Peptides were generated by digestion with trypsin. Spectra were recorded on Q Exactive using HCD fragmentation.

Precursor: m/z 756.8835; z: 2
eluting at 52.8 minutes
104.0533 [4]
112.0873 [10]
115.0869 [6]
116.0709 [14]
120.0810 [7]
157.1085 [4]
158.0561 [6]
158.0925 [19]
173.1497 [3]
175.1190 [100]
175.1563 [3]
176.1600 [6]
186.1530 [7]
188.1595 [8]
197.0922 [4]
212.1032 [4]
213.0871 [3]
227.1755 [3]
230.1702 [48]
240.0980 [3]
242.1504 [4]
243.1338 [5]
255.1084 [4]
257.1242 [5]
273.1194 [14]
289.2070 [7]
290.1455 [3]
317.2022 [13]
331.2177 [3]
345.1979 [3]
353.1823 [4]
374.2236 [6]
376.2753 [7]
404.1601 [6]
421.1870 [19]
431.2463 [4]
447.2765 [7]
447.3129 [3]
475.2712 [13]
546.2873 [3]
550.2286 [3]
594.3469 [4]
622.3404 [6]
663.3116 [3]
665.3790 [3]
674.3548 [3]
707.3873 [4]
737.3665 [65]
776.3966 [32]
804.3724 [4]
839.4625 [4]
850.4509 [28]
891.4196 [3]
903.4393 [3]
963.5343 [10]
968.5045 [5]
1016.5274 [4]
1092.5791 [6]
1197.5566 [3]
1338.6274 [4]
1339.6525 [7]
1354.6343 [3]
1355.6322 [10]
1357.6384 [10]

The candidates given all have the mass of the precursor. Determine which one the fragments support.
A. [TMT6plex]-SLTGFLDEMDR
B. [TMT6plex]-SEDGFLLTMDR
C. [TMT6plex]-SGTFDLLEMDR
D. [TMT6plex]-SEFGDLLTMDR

Option C, [TMT6plex]-SGTFDLLEMDR. Matches among the b and y ions: 8 for A, 6 for B, 15 for C and 6 for D.

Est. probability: 99%
Peak labels:
104.05  immonium M
112.09  immonium R-NH3
120.08  immonium F
157.11  y(1)-H2O
158.09  y(1)-NH3
175.12  y(1)
227.18  internal-LL
230.17  whole tag
243.13  internal-LE
273.12  y(2)-NH3
289.21  a(1)
290.15  y(2)
317.20  b(1)
374.22  b(2)
404.16  y(3)-NH3
421.19  y(3)
447.28  a(3)
475.27  b(3)
550.23  y(4)
594.35  a(4)
622.34  b(4)
663.31  y(5)
737.37  b(5)
776.40  y(6)
850.45  b(6)
891.42  y(7)
963.53  b(7)
1092.58  b(8)